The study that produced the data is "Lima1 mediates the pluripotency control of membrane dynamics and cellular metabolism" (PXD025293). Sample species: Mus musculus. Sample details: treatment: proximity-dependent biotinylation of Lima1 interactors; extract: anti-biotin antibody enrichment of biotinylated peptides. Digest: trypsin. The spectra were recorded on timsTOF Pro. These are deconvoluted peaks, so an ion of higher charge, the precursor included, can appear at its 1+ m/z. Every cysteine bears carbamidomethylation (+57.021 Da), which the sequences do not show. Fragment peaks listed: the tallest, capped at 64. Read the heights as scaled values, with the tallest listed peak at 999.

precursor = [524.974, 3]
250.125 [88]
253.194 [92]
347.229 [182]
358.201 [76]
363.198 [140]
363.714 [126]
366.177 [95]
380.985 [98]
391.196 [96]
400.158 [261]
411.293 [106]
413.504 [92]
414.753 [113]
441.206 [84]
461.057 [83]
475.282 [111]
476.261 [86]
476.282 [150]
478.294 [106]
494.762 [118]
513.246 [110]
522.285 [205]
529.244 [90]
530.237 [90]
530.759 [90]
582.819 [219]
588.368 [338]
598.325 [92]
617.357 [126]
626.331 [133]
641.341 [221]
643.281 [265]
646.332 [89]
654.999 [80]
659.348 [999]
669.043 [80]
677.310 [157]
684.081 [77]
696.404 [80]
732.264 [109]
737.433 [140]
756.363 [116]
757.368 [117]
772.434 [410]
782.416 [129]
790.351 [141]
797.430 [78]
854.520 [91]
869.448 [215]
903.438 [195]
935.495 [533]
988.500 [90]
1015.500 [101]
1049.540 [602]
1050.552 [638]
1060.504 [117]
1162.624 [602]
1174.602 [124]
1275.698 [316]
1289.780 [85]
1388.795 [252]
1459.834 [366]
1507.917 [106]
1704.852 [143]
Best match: LALLLNYLHDFLK
Chance of being right: 99%
Calculated monoisotopic mass: 1571.9076 Da | Cleavages seen: 9 of 12 | From protein: Mortality factor 4-like protein 1 (Morf4l1, P60762) | Protein positions: 323-335 | Taxon: Mus musculus | Observed mass: 1571.900 Da | Order not shown by the fragments: D10-K13
Annotated peaks: 366.177 internal LHD, 391.196 internal LNY, 400.158 internal HDF, 411.293 b4, 513.246 internal LHDF, 522.285 y4, 641.341 y5-18, 659.348 y5, 772.434 y6, 935.495 y7, 1049.540 y8, 1050.552 y8+i, 1162.624 y9, 1275.698 y10, 1388.795 y11, 1459.834 y12